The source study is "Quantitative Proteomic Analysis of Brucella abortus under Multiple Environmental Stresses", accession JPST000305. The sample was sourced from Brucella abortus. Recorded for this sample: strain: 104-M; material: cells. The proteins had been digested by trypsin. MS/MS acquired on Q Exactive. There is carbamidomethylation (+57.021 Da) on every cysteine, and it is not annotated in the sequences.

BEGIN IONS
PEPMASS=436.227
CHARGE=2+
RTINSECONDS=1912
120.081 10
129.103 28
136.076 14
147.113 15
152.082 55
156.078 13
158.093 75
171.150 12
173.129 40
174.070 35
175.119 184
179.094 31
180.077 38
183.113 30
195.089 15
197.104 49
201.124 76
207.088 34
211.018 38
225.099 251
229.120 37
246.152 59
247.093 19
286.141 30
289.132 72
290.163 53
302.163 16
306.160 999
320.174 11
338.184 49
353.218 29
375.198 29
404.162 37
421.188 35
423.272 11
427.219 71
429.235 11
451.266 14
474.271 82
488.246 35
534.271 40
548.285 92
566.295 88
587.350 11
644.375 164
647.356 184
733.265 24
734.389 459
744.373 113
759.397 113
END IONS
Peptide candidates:
1) HSLIDMR (confidence 99%)
Monoisotopic mass: 870.4382 Da
Bonds covered: 6 of 6
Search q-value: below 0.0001
Measured neutral mass: 870.439 Da
Interpreted peaks: y1 +R at 175.119, y2 +M at 306.160, y3 +D at 421.188, y4 +I at 534.271, y5 +L at 647.356, y6 +S at 734.389, b2 +HS at 225.099, b3 +L at 338.184, b4 +I at 451.266, b5 +D at 566.295, y1-NH3 at 158.093, y2-NH3 at 289.132, y3-NH3 at 404.162, b2-H2O at 207.088, b3-H2O at 320.174, b5-H2O at 548.285, a2 at 197.104, a4 at 423.272, prec-H2O++ at 427.219, SL-CO internal at 173.129, SL-H2O internal at 183.113, SL internal at 201.124, ID internal at 229.120, SLID internal at 429.235